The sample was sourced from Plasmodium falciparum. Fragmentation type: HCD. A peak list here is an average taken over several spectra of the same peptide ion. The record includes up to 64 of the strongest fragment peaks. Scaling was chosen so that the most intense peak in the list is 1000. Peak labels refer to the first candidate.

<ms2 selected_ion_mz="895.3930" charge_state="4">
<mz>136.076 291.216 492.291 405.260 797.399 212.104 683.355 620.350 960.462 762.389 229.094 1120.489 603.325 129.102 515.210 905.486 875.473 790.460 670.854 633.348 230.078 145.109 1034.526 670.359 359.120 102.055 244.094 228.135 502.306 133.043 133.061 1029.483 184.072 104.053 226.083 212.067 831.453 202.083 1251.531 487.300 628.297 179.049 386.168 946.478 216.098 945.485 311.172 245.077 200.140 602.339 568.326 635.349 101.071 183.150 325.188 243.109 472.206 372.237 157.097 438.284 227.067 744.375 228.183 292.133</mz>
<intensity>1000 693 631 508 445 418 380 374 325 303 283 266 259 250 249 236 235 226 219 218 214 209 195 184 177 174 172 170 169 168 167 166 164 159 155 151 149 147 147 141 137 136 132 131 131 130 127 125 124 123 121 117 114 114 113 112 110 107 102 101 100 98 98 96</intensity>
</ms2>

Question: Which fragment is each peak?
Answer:
imm. Q: 101.071
imm. E: 102.055
imm. M: 104.053
imm. C(cam): 133.043
imm. Y: 136.076
whole tag: 145.109
int SN-H2O: 184.072
int SN: 202.083
int QS: 216.098
int NE-H2O: 226.083
int ED-H2O: 227.067
int NN: 229.094
int DN: 230.078
int NQ: 243.109
int NE: 244.094
int ED: 245.077
y1: 291.216
b2: 405.260
y3: 492.291
b3: 568.326
y4-H2O: 602.339
y4-NH3: 603.325
y4: 620.350
b4: 683.355
y6: 790.460
b5: 797.399
y7: 905.486
b6: 960.462
y8: 1034.526
b7: 1120.489
b8: 1251.531

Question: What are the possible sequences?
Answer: (itraq4)-FLYDNYC(cam)MYNNQNC(cam)GSNELEDGLQSNK(itraq4) - secure

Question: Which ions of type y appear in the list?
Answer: y1, y3, y4, y6, y7 and y8.

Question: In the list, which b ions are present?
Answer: b2, b3, b4, b5, b6, b7 and b8.

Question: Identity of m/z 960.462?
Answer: m/z 960.462: b6, the first 6 residues (FLYDNY), charge 1+.